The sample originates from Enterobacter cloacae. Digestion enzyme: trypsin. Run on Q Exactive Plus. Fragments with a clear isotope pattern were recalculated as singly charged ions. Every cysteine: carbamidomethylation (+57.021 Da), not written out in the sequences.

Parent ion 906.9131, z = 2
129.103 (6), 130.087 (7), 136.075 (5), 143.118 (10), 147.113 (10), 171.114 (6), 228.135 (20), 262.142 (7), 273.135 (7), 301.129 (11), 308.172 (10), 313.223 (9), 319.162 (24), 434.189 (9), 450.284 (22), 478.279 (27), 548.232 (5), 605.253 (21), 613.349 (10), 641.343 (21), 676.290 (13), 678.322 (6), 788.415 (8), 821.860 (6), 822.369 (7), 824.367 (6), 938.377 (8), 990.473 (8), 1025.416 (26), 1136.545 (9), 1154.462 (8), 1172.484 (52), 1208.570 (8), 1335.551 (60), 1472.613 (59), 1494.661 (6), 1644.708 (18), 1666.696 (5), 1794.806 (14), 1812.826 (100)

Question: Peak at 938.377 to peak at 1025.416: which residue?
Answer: Gap of 87.039 observed, consistent with residue mass 87.032 for serine (S).

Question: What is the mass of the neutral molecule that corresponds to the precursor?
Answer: Subtract 1.00728 from the m/z and multiply the result by 2: 1811.812 Da.

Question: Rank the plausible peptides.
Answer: AVGLHYFSDFAGNDGDK
Confidence: 99%

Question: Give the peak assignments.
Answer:
y1-H2O	129.103
y1-NH3	130.087
immonium Y	136.075
a2	143.118
y1	147.113
b2	171.114
b3	228.135
y2	262.142
HY-CO internal	273.135
HY internal	301.129
GLH internal	308.172
y3	319.162
y4	434.189
a5	450.284
b5	478.279
y5	548.232
y6	605.253
a6	613.349
b6	641.343
y7	676.290
b7	788.415
y15++	821.860
y15++ isotope	822.369
y9	938.377
b9	990.473
y10	1025.416
y11-H2O	1154.462
y11	1172.484
b11	1208.570
y12	1335.551
y13	1472.613
b14	1494.661
b16	1666.696
precursor	1812.826

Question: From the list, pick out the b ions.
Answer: b2, b3, b5, b6, b7, b9, b11, b14 and b16.